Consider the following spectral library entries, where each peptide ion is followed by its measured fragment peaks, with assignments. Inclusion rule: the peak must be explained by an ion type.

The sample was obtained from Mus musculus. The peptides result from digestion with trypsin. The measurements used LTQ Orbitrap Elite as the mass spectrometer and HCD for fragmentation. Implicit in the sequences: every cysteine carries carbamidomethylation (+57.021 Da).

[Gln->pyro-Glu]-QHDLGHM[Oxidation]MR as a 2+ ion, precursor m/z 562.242
110.071 : 0.42 imm. H
175.118 : 0.23 y1
221.103 : 0.50 a2
249.098 : 0.60 b2
306.159 : 0.08 y2
364.125 : 1.00 b3
389.197 : 0.12 y3-CH4SO
449.213 : 0.11 a4
453.196 : 0.08 y3
477.207 : 0.07 b4
526.254 : 0.18 y4-CH4SO
534.229 : 0.13 b5
583.277 : 0.57 y5-CH4SO
590.255 : 0.06 y4
643.296 : 0.06 a6
647.274 : 0.17 y5
671.292 : 0.05 b6
696.360 : 0.30 y6-CH4SO
760.360 : 0.06 y6
811.386 : 0.33 y7-CH4SO
Posterior probability: 90%
Runners-up: [Gln->pyro-Glu]-QHDLGHMM[Oxidation]R (confidence 10%)

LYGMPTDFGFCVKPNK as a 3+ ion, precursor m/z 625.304
120.081 : 0.30 imm. F
129.102 : 0.16 y1-H2O
130.085 : 0.08 y1-NH3
133.043 : 0.06 imm. C(cam)
136.075 : 1.00 imm. Y
147.114 : 0.08 y1
171.113 : 0.24 internal-PT-CO
199.108 : 0.19 internal-PT
212.101 : 0.13 internal-PN
221.091 : 0.14 internal-YG
249.159 : 0.99 a2
261.156 : 0.13 y2
277.155 : 0.37 b2
296.123 : 0.20 internal-PTD-H2O
314.135 : 0.43 internal-PTD
334.176 : 0.84 b3
340.198 : 0.08 y3-H2O
358.209 : 0.57 y3
365.128 : 0.16 internal-GFC
461.200 : 0.10 internal-PTDF
486.301 : 0.19 y4
705.348 : 0.44 y12^2
745.398 : 0.14 y6
949.489 : 0.25 y8
1096.561 : 0.20 y9
1211.594 : 0.23 y10
1312.620 : 0.13 y11
1313.631 : 0.21 y11 isotope
1409.687 : 0.14 y12
Posterior probability: 99%

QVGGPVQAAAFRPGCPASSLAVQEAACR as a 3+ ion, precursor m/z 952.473
133.043 : 0.14 imm. C(cam)
175.119 : 0.36 y1
200.139 : 1.00 a2
210.124 : 0.25 b2-H2O
211.108 : 0.25 b2-NH3
212.103 : 0.28 internal-GGP
228.134 : 0.30 b2
267.145 : 0.16 b3-H2O
268.129 : 0.29 b3-NH3
318.123 : 0.21 y2-NH3
324.165 : 0.18 b4-H2O
325.150 : 0.41 b4-NH3
325.188 : 0.26 internal-PVQ
422.203 : 0.26 b5-NH3
477.224 : 0.35 y4
521.275 : 0.30 b6-NH3
734.327 : 0.22 y6
833.400 : 0.23 y7
904.432 : 0.37 y8
946.805 : 0.35 parent-NH3^3
988.971 : 0.13 y18^2
1060.004 : 0.17 y20^2
1095.534 : 0.45 y21^2
1104.546 : 0.18 y10
1151.058 : 0.16 y22-NH3^2
1159.555 : 0.34 y22^2
1191.573 : 0.21 y11
1257.629 : 0.17 y24^2
1262.652 : 0.16 b13-NH3
1314.629 : 0.19 y26^2
1359.660 : 0.31 y13
1673.761 : 0.30 y16
1674.775 : 0.41 y16 isotope
Posterior probability: 99%

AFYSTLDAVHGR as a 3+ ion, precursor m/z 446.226
110.071 : 0.04 imm. H
112.087 : 0.02 imm. R-NH3
120.081 : 1.00 imm. F
136.075 : 0.24 imm. Y
158.092 : 0.03 y1-NH3
175.119 : 0.19 y1
191.118 : 0.17 a2
219.111 : 0.03 b2
232.140 : 0.08 y2
369.200 : 0.09 y3
468.272 : 0.05 y4
539.308 : 0.08 y5
654.335 : 0.16 y6
767.420 : 0.05 y7
868.457 : 0.05 y8
955.503 : 0.04 y9
Posterior probability: 99%

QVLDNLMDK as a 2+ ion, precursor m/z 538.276
129.102 : 0.52 y1-H2O
130.086 : 0.34 y1-NH3
147.113 : 0.59 y1
185.165 : 0.17 internal-VL-CO
200.139 : 0.92 a2
201.123 : 0.29 internal-LD-CO
210.123 : 0.41 b2-H2O
211.107 : 0.11 b2-NH3
213.160 : 0.12 internal-VL
228.134 : 0.39 b2
229.118 : 0.43 internal-LD
230.077 : 0.23 internal-DN
244.128 : 0.12 y2-H2O
262.140 : 0.82 y2
323.208 : 0.16 b3-H2O
343.161 : 0.65 internal-LDN
375.173 : 0.09 y3-H2O
393.181 : 0.61 y3
428.253 : 0.26 a4
438.235 : 0.24 b4-H2O
456.246 : 0.18 b4
506.265 : 0.23 y4
529.274 : 0.19 parent-H2O^2
552.279 : 0.41 b5-H2O
553.268 : 0.09 b5-NH3
620.309 : 0.37 y5
665.363 : 0.29 b6-H2O
718.304 : 0.12 y6-NH3
735.336 : 0.83 y6
848.419 : 1.00 y7
911.439 : 0.14 b8-H2O
Posterior probability: 99%